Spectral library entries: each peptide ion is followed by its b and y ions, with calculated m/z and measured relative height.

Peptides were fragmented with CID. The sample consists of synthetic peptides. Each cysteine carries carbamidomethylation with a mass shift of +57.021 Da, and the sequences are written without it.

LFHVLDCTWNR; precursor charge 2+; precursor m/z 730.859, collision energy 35
261.160 [1] <b2>
289.162 [2] <y2>
363.203 [1] <b6^2>
368.663 [1] <y5^2>
398.219 [33] <b3>
426.177 [1] <y6^2>
443.218 [1] <b7^2>
475.241 [4] <y3>
497.287 [23] <b4>
532.253 [1] <y8^2>
576.289 [6] <y4>
600.783 [100] <y9^2>
610.371 [20] <b5>
643.803 [1] <b10^2>
674.317 [10] <y10^2>
725.398 [1] <b6>
736.320 [6] <y5>
851.346 [38] <y6>
885.429 [4] <b7>
964.431 [78] <y7>
986.476 [2] <b8>
1063.499 [37] <y8>
1172.556 [3] <b9>
1200.558 [6] <y9>
1286.599 [2] <b10>
1347.626 [1] <y10>

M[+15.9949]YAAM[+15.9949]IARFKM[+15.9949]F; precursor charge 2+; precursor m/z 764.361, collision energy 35
311.106 [32] <b2>
313.122 [59] <y2>
382.143 [40] <b3>
408.215 [4] <y6^2>
441.217 [21] <y3>
453.180 [43] <b4>
538.275 [14] <y8^2>
544.257 [5] <b9^2>
573.794 [9] <y9^2>
588.285 [32] <y4>
600.216 [50] <b5>
608.304 [61] <b10^2>
609.312 [60] <y10^2>
681.822 [94] <b11^2>
690.844 [30] <y11^2>
713.300 [18] <b6>
744.386 [52] <y5>
784.337 [13] <b7>
815.423 [50] <y6>
928.507 [30] <y7>
940.438 [41] <b8>
1075.543 [19] <y8>
1087.506 [31] <b9>
1146.580 [31] <y9>
1215.601 [100] <b10>
1217.617 [29] <y10>
1380.680 [1] <y11>

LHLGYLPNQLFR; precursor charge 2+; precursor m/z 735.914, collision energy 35
251.150 [41] <b2>
322.187 [2] <y2>
349.205 [1] <b6^2>
364.234 [39] <b3>
387.716 [1] <y6^2>
421.256 [5] <b4>
435.271 [2] <y3>
444.259 [1] <y7^2>
518.782 [1] <b9^2>
525.790 [1] <y8^2>
554.301 [1] <y9^2>
563.330 [2] <y4>
575.324 [1] <b10^2>
584.319 [29] <b5>
610.843 [2] <y10^2>
648.859 [1] <b11^2>
677.373 [3] <y5>
679.372 [39] <y11^2>
697.403 [65] <b6>
774.426 [100] <y6>
794.456 [1] <b7>
887.510 [41] <y7>
908.499 [1] <b8>
1036.557 [2] <b9>
1050.573 [18] <y8>
1107.595 [75] <y9>
1149.641 [3] <b10>
1220.679 [85] <y10>
1296.710 [3] <b11>
1357.738 [1] <y11>

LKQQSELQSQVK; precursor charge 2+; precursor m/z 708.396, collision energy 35
242.186 [27] <b2>
246.181 [5] <y2>
370.245 [27] <b3>
374.240 [5] <y3>
414.235 [1] <b7^2>
416.232 [1] <y7^2>
459.748 [2] <y8^2>
461.272 [61] <y4>
478.264 [1] <b8^2>
498.303 [7] <b4>
521.780 [1] <b9^2>
585.336 [8] <b5>
585.809 [8] <b10^2>
587.807 [11] <y10^2>
589.330 [39] <y5>
635.344 [6] <b11^2>
651.854 [38] <y11^2>
702.414 [37] <y6>
714.378 [5] <b6>
827.462 [17] <b7>
831.457 [31] <y7>
918.489 [88] <y8>
955.521 [29] <b8>
1042.553 [8] <b9>
1046.548 [65] <y9>
1170.611 [14] <b10>
1174.606 [100] <y10>
1269.680 [21] <b11>

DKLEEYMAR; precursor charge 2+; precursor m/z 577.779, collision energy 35
175.119 [2] <y1>
244.129 [15] <b2>
246.156 [3] <y2>
308.153 [1] <b5^2>
335.155 [1] <y5^2>
357.213 [19] <b3>
377.197 [8] <y3>
399.676 [2] <y6^2>
455.205 [1] <b7^2>
456.218 [2] <y7^2>
486.256 [11] <b4>
490.723 [2] <b8^2>
520.266 [60] <y8^2>
540.260 [30] <y4>
615.298 [8] <b5>
669.302 [41] <y5>
778.362 [3] <b6>
798.345 [96] <y6>
909.402 [3] <b7>
911.429 [100] <y7>
980.439 [4] <b8>
1039.524 [1] <y8>

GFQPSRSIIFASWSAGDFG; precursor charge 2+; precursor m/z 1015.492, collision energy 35
333.156 [1] <b3>
395.156 [1] <y4>
430.208 [1] <b4>
466.193 [7] <y5>
517.241 [3] <b5>
553.225 [18] <y6>
567.309 [1] <b10^2>
673.342 [4] <b6>
739.305 [18] <y7>
739.383 [18] <b13^2>
757.375 [2] <y14^2>
760.374 [6] <b7>
800.891 [6] <y15^2>
818.418 [5] <b15^2>
826.337 [36] <y8>
846.928 [12] <b16^2>
849.418 [29] <y16^2>
873.458 [36] <b8>
897.374 [25] <y9>
904.442 [38] <b17^2>
913.447 [12] <y17^2>
977.976 [58] <b18^2>
986.542 [100] <b9>
1044.442 [34] <y10>
1133.610 [41] <b10>
1157.526 [16] <y11>
1204.647 [69] <b11>
1270.610 [2] <y12>
1291.679 [24] <b12>
1357.642 [5] <y13>
1477.759 [35] <b13>
1513.743 [1] <y14>
1564.791 [12] <b14>
1600.775 [1] <y15>
1635.828 [5] <b15>
1697.828 [7] <y16>
1807.876 [1] <b17>

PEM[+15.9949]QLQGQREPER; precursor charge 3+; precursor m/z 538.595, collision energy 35
175.119 [5] <y1>
201.111 [1] <y3^2>
227.103 [15] <b2>
265.632 [1] <y4^2>
304.162 [1] <y2>
343.683 [2] <y5^2>
374.138 [7] <b3>
401.214 [11] <y3>
407.712 [1] <y6^2>
436.223 [12] <y7^2>
500.252 [13] <y8^2>
502.197 [4] <b4>
530.257 [4] <y4>
556.794 [11] <y9^2>
607.285 [9] <b10^2>
615.281 [3] <b5>
620.823 [30] <y10^2>
655.812 [1] <b11^2>
686.358 [4] <y5>
694.341 [100] <y11^2>
720.333 [10] <b12^2>
743.339 [3] <b6>
758.862 [48] <y12^2>
800.361 [1] <b7>
871.438 [1] <y7>
928.419 [1] <b8>
999.497 [1] <y8>
1084.520 [1] <b9>
1213.563 [1] <b10>

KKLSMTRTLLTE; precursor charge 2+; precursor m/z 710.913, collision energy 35
249.108 [3] <y2>
257.197 [2] <b2>
345.204 [1] <b6^2>
362.192 [1] <y3>
370.281 [4] <b3>
417.240 [1] <y7^2>
423.255 [1] <b7^2>
457.313 [4] <b4>
475.276 [1] <y4>
482.760 [2] <y8^2>
526.276 [2] <y9^2>
530.321 [4] <b9^2>
576.324 [5] <y5>
586.863 [22] <b10^2>
588.354 [7] <b5>
637.387 [100] <b11^2>
646.866 [44] <y11^2>
689.401 [8] <b6>
732.425 [2] <y6>
833.473 [6] <y7>
845.503 [2] <b7>
946.550 [3] <b8>
964.513 [5] <y8>
1051.545 [18] <y9>
1059.634 [7] <b9>
1164.629 [21] <y10>
1172.718 [5] <b10>
1273.766 [5] <b11>
1292.724 [4] <y11>

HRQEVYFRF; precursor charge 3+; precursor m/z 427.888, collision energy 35
147.587 [5] <b2^2>
166.086 [12] <y1>
211.617 [14] <b3^2>
235.132 [4] <y3^2>
276.138 [85] <b4^2>
294.167 [17] <b2>
316.663 [19] <y4^2>
322.187 [11] <y2>
325.672 [64] <b5^2>
366.197 [3] <y5^2>
407.204 [19] <b6^2>
422.226 [52] <b3>
469.256 [50] <y3>
480.738 [4] <b7^2>
494.748 [2] <y7^2>
551.268 [25] <b4>
558.789 [6] <b8^2>
572.799 [30] <y8^2>
632.319 [100] <y4>
650.337 [16] <b5>
731.388 [14] <y5>
813.400 [1] <b6>
860.430 [2] <y6>
960.469 [1] <b7>
988.489 [1] <y7>

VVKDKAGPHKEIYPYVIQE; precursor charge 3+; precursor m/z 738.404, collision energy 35
276.119 [9] <y2>
321.203 [1] <b6^2>
327.239 [1] <b3>
389.203 [7] <y3>
398.240 [1] <b8^2>
442.266 [2] <b4>
466.769 [1] <b9^2>
488.271 [1] <y4>
530.817 [2] <b10^2>
570.361 [1] <b5>
595.338 [1] <b11^2>
641.340 [2] <y10^2>
641.398 [2] <b6>
698.420 [1] <b7>
748.388 [6] <y6>
758.396 [1] <y12^2>
781.938 [2] <b14^2>
786.906 [1] <y13^2>
795.472 [1] <b8>
822.425 [1] <y14^2>
863.470 [9] <b15^2>
886.473 [2] <y15^2>
911.451 [5] <y7>
913.004 [65] <b16^2>
932.531 [1] <b9>
943.986 [1] <y16^2>
969.546 [100] <b17^2>
1008.033 [5] <y17^2>
1024.535 [2] <y8>
1033.575 [59] <b18^2>
1057.568 [1] <y18^2>
1060.626 [1] <b10>
1153.578 [1] <y9>
1189.669 [1] <b11>
1281.672 [1] <y10>
1302.753 [1] <b12>
1465.816 [1] <b13>
1515.784 [1] <y12>
1562.869 [1] <b14>

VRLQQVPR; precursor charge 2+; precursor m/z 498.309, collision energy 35
175.119 [14] <y1>
249.163 [6] <b4^2>
250.153 [1] <y4^2>
256.177 [18] <b2>
272.172 [38] <y2>
313.193 [5] <b5^2>
314.182 [1] <y5^2>
362.727 [1] <b6^2>
369.261 [5] <b3>
371.240 [19] <y3>
448.775 [11] <y7^2>
625.378 [24] <b5>
627.357 [29] <y5>
724.446 [95] <b6>
740.441 [100] <y6>
821.499 [12] <b7>

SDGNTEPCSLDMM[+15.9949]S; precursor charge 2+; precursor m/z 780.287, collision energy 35
253.085 [1] <y2>
260.088 [1] <b3>
374.131 [1] <b4>
384.126 [3] <y3>
475.178 [3] <b5>
499.153 [7] <y4>
604.221 [47] <b6>
612.237 [3] <y5>
699.269 [5] <y6>
701.274 [9] <b7>
859.299 [1] <y7>
861.304 [4] <b8>
948.336 [1] <b9>
956.352 [100] <y8>
1061.420 [9] <b10>
1085.395 [5] <y9>
1176.447 [3] <b11>
1186.443 [2] <y10>
1300.485 [1] <y11>
1307.488 [4] <b12>
1357.507 [1] <y12>